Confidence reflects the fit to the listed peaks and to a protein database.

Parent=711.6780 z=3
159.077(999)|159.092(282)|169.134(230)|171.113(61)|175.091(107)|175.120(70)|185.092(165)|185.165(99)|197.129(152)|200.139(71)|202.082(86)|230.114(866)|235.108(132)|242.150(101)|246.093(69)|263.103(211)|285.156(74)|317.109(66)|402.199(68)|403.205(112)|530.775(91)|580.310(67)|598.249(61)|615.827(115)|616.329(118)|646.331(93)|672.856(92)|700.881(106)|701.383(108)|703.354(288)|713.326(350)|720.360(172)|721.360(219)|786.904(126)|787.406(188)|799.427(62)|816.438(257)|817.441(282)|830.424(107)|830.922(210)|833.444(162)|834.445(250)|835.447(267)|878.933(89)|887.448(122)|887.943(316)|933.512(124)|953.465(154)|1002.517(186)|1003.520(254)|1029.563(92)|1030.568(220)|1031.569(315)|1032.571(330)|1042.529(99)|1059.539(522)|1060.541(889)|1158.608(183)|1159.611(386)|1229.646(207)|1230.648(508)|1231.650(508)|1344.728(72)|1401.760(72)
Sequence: TGAMNSGDGIAVGWLGH[Carbamidomethyl]ASFK
Confidence: doubtful, 30%
Competing matches: TGAMNSGDGIAVGWLGHASFK[Carbamidomethyl] (doubtful, 5%); other (leaning, 65%)
Observed mass: 2132.012 Da
Peak labels (first sequence):
159.077	b(2)
230.114	b(3)
1059.539	y(9)
703.354	y(6)
159.092	Imm-W
816.438	y(7)
1229.646	y(11)
1002.517	y(8)
1158.608	y(10)
242.150	internal GIA
646.331	y(5)
317.109	internal SGDG

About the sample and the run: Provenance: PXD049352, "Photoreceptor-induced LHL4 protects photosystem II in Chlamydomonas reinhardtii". Sample origin: Chlamydomonas reinhardtii. The study examines how the LHC-like protein LHL4, induced by UV-B and blue light photoreceptor signalling in Chlamydomonas reinhardtii, protects photosystem II under light stress. Crosslinking mass spectrometry was applied to LHL4-containing blue native gel bands from thylakoids to map its interaction with monomeric photosystem II core complexes. Mildly lysed cells crosslinked with DMTMM, thylakoids purified and separated by BN-PAGE; LHL4 bands excised, re-crosslinked, in-gel digested; 180 min LC gradient, Orbitrap Exploris 480, stepped HCD, charge 3-8. Cleaved with trypsin. The spectra were recorded on Orbitrap Exploris 480.